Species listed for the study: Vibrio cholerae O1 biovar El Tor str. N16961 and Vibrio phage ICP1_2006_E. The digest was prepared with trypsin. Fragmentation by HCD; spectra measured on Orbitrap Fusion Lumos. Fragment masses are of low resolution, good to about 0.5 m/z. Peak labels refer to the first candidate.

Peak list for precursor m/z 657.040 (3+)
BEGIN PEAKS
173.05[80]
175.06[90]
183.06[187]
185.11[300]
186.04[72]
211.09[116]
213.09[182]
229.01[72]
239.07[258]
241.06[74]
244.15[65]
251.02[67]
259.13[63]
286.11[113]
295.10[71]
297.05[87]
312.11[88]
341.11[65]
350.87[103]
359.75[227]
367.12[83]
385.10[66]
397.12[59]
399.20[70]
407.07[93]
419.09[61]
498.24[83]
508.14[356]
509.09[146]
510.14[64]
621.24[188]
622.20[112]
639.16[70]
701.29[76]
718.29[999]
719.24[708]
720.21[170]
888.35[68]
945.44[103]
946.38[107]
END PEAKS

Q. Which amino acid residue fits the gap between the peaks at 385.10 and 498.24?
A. The gap equals 113.14 and corresponds to leucine or isoleucine (L/I), which has a residue mass of 113.08.

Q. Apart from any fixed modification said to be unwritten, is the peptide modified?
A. No, none.

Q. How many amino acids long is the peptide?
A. 19 amino acid residues.

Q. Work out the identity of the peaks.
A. 175.06 y1+ | 407.07 y3+ | 508.14 y4+ | 621.24 y5+ | 718.29 y6+ | 359.75 y6++ | 888.35 y8+ | 945.44 y9+ | 213.09 b2+ | 385.10 b4+ | 498.24 b5+ | 259.13 y2-NH3+ | 701.29 y6-NH3+ | 367.12 b4-H2O+ | 185.11 a2+ | 286.11 a3+ | 509.09 y4+ isotope

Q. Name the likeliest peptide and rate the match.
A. VLTALLNANNGGLPLTMTR, probability 99%

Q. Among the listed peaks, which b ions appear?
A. b2, b4 and b5.

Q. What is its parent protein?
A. Conserved structural protein (ORF84, F1D1A6, Vibrio phage), residues 371 to 389.